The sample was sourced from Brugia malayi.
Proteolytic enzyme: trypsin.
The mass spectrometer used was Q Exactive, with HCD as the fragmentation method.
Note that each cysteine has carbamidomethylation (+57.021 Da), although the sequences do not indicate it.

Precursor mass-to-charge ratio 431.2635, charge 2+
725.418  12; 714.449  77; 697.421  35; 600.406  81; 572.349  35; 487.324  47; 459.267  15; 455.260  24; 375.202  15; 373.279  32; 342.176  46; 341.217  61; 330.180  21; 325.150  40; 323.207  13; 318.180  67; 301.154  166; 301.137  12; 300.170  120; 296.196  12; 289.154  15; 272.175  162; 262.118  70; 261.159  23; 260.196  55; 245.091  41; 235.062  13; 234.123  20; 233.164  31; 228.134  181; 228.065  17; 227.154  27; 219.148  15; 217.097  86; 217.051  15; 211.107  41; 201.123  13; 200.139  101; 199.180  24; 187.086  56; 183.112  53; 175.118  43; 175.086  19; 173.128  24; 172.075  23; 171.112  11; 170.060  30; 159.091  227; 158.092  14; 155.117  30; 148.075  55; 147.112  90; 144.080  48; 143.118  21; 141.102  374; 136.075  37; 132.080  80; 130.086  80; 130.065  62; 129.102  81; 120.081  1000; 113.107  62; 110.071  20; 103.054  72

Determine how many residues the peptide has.
7 residues long.

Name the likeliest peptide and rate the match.
FNINLLK, probability 99%

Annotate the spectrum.
120.081 [Imm-F]; 129.102 [y1-H2O]; 130.086 [y1-NH3]; 147.112 [y1]; 234.123 [a2]; 245.091 [b2-NH3]; 260.196 [y2]; 262.118 [b2]; 341.217 [int(INL)]; 342.176 [int(NIN)]; 373.279 [y3]; 375.202 [b3]; 455.260 [int(NINL)]; 487.324 [y4]; 600.406 [y5]; 697.421 [y6-NH3]; 714.449 [y6]

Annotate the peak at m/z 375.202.
Ion b3 is the peak at m/z 375.202: the first 3 residues (FNI), charge 1+.

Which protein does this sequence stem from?
Galectin (Bma-lec-3, A0A4E9FEV9), residues 181 to 187 (not unique: other genes encoding it, 1).